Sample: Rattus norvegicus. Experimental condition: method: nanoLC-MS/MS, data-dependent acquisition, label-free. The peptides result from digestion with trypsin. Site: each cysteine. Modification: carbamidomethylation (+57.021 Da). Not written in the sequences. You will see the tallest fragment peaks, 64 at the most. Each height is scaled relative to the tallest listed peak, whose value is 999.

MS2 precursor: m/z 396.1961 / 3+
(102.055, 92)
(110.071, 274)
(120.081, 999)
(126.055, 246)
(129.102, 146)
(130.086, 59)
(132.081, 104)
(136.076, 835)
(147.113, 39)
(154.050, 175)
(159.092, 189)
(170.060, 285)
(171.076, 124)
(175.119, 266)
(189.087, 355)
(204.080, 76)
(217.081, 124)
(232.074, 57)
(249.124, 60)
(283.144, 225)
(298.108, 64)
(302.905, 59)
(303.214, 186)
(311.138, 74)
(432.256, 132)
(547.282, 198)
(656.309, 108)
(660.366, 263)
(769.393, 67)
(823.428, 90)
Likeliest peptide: SEFYLDEKR 99%
Mass error: -0.1 ppm
Backbone bonds with an ion: 7 of 8
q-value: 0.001
Specificity: one end was not made by the enzyme
Annotation:
102.055,E immonium
120.081,F immonium
136.076,Y immonium
175.119,y1
189.087,a2
217.081,b2
283.144,internal FY-CO
303.214,y2
311.138,internal FY
432.256,y3
547.282,y4
660.366,y5
823.428,y6